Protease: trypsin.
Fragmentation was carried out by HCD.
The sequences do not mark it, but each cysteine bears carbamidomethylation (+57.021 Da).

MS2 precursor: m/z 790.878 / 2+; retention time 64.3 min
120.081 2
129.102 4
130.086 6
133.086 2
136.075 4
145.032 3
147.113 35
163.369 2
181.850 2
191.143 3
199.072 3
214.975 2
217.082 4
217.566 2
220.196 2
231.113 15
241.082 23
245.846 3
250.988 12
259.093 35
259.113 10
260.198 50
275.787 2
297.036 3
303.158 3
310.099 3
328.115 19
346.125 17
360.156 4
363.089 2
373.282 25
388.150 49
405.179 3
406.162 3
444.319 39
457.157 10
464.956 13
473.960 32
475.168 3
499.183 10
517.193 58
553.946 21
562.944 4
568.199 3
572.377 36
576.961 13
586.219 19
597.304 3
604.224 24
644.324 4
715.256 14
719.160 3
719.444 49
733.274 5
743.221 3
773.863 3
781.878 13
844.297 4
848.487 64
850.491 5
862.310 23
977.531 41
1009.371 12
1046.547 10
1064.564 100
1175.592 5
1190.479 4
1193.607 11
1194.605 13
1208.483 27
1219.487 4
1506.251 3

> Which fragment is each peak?
147.113 -> y1 +K | 260.198 -> y2 +L | 373.282 -> y3 +L | 444.319 -> y4 +A | 572.377 -> y5 +Q | 719.444 -> y6 +F | 848.487 -> y7 +E | 977.531 -> y8 +E | 1064.564 -> y9 +S | 1193.607 -> y10 +E | 597.304 -> y10^2 | 388.150 -> b3 +[-17.0265]-QFE | 517.193 -> b4 +E | 604.224 -> b5 +S | 733.274 -> b6 +E | 862.310 -> b7 +E | 1009.371 -> b8 +F | 1208.483 -> b10 +QA | 129.102 -> y1-H2O | 130.086 -> y1-NH3 | 1046.547 -> y9-H2O | 1175.592 -> y10-H2O | 499.183 -> b4-H2O | 586.219 -> b5-H2O | 715.256 -> b6-H2O | 844.297 -> b7-H2O | 231.113 -> a2 | 360.156 -> a3 | 781.878 -> p-H2O^2 | 199.072 -> int(ES-H2O) | 217.082 -> int(ES) | 241.082 -> int(EE-H2O) | 259.093 -> int(EE) | 328.115 -> int(EES-H2O) | 346.125 -> int(EES) | 405.179 -> int(EFQ) | 406.162 -> int(FEE) | 475.168 -> int(EESE) | 120.081 -> Imm-F | 1194.605 -> y10+i

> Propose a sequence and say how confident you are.
[-17.0265]-QFEESEEFQALLK
Probability: 0.99